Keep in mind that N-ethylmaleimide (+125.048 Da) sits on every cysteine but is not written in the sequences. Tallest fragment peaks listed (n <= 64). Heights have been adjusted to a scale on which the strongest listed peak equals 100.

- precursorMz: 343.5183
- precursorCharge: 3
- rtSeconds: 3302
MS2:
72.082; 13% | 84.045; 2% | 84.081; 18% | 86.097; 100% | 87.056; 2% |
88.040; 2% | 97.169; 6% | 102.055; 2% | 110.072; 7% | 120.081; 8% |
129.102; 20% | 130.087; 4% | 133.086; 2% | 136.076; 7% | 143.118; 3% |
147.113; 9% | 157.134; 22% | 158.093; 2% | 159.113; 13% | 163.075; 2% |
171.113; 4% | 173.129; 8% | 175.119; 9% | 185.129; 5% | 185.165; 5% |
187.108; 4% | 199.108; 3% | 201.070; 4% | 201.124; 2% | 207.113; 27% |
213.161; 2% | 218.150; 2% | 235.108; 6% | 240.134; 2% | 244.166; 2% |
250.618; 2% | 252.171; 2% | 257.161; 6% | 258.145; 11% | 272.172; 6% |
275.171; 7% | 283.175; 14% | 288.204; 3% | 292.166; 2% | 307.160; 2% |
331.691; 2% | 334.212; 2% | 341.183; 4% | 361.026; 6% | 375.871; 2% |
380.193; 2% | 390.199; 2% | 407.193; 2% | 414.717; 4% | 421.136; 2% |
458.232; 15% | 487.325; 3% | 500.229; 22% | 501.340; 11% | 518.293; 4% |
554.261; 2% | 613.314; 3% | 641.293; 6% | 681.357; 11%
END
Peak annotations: Imm-L/I = 86.097, int. SF-CO = 207.113, y1-H2O = 129.102, Imm-K-NH3 = 84.081, y7 2+ = 458.232, y2-NH3 = 258.145, y5 = 681.357, y1 = 147.113, Imm-F = 120.081, a2 = 173.129, y2 = 275.171, Imm-Y = 136.076, int. SF = 235.108, y2-H2O = 257.161, y6 2+ = 414.717, y4 = 518.293, y1-NH3 = 130.087, y5 2+ = 341.183, y3 = 390.199, int. YK = 292.166, Imm-Q-NH3 = 84.045, int. YKD = 407.193, b2 = 201.124, int. FYKD = 554.261, Imm-D = 88.040
Leading candidate: ISFYKDQK (99%)
Mods: none
Molecular formula: C48H73N11O14
Monoisotopic mass: 1027.5338 Da
Mass error: -0.8 ppm
Intensity explained: 58%
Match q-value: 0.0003
Order taken from the database: none

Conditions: The sample originates from Drosophila melanogaster. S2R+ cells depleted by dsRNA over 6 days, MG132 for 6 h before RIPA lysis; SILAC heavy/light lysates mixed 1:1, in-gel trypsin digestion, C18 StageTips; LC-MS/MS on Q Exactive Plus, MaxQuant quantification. Experimental condition: strain: S2R+; material: cells; genotype: control knockdown (lacZ dsRNA). The protein sample was treated with trypsin for digestion. Measured on Q Exactive Plus (HCD).